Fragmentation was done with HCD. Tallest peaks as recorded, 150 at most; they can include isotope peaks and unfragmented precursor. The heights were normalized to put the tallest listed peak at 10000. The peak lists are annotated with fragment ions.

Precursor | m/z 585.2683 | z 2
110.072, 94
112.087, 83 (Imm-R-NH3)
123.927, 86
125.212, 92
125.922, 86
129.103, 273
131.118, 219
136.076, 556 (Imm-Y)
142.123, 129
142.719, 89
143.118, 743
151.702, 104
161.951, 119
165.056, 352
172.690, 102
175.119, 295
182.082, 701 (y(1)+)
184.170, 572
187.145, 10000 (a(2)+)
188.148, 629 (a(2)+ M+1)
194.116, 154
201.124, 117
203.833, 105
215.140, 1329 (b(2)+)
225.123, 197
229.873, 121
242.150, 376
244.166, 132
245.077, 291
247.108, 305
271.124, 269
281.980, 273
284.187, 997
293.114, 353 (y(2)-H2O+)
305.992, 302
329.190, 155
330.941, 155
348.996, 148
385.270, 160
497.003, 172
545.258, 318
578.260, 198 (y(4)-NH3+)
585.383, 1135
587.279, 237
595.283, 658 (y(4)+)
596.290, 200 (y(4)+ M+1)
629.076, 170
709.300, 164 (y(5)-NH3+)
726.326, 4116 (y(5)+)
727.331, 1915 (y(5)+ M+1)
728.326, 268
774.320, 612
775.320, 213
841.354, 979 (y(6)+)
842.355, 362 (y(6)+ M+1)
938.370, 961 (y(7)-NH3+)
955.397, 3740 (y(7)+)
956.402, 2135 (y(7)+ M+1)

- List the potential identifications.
  1) TLNDMRQEY (near certain, 99%)

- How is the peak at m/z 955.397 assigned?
  What appears at m/z 955.397 is y(7)+, namely the last 7 residues (NDMRQEY), charge 1+.